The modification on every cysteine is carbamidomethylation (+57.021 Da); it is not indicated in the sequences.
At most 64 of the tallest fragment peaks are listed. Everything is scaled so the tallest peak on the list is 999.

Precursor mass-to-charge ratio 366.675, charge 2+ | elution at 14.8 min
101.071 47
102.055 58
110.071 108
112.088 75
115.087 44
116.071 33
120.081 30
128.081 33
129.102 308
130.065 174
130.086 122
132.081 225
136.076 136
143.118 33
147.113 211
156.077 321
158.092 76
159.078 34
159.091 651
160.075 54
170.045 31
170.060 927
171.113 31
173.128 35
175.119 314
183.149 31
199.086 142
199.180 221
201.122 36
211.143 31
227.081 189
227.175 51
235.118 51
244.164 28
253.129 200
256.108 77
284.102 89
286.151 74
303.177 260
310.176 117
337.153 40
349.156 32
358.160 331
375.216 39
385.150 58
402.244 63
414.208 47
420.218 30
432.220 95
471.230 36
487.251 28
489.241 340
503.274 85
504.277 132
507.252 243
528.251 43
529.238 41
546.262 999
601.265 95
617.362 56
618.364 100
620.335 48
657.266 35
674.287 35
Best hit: WGGEGAR
Certainty: 99%
Mods: none; Calculated monoisotopic mass: 731.3351 Da; Backbone bonds with an ion: 5 of 6; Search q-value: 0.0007; Measured neutral mass: 731.335 Da
Marked peaks:
| m/z | ion |
|---|---|
| 102.055 | imm E |
| 112.088 | imm R-NH3 |
| 158.092 | y1-NH3 |
| 159.091 | imm W |
| 175.119 | y1 |
| 286.151 | y3-NH3 |
| 303.177 | y3 |
| 358.160 | precursor-NH3(2+) |
| 414.208 | y4-H2O |
| 432.220 | y4 |
| 471.230 | y5-H2O |
| 489.241 | y5 |
| 528.251 | y6-H2O |
| 529.238 | y6-NH3 |
| 546.262 | y6 |

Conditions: The sample derives from Marchantia polymorpha. Sample details: run type: fraction series; material: thallus with rhizoids; pooled conditions: Tak-1, Tak-2, Mpfer-1, Mpmri-1; extract: strong cation exchange fractionation; fraction: SCX fraction 8. The protease used was trypsin. Fragmentation: HCD; instrument: Q Exactive Plus.